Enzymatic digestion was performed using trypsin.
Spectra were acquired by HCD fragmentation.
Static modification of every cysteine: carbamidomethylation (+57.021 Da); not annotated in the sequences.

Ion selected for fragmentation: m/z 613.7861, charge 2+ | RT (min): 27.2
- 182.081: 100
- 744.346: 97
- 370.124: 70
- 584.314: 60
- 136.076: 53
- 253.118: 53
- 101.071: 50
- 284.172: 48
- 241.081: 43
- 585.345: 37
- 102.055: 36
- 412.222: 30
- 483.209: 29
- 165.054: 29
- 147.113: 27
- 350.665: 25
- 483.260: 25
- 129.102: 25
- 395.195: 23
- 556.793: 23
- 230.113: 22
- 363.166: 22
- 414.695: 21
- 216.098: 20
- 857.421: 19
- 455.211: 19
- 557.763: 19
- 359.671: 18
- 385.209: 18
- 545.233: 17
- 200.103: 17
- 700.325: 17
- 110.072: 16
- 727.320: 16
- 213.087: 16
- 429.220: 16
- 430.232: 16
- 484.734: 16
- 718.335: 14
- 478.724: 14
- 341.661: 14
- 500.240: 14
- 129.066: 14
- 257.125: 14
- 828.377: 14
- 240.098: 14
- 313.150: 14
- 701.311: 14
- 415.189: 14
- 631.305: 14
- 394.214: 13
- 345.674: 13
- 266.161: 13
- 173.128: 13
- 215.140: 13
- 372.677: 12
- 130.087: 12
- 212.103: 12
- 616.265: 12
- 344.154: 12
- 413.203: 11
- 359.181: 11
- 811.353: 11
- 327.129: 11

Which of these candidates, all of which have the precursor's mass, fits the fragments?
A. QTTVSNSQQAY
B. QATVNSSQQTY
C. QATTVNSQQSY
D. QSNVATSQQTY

Best fit: A

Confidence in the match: 99%
Fragment annotation: 101.071 = a1, 136.076 = imm Y, 182.081 = y1, 212.103 = b2-18, 213.087 = b2-17, 230.113 = b2, 253.118 = y2, 313.150 = b3-18, 344.154 = internal SQQ, 363.166 = y3-18, 412.222 = b4-18, 413.203 = b4-17, 430.232 = b4, 500.240 = b5-17, 631.305 = b6, 700.325 = b7-18, 701.311 = b7-17, 718.335 = b7, 828.377 = b8-18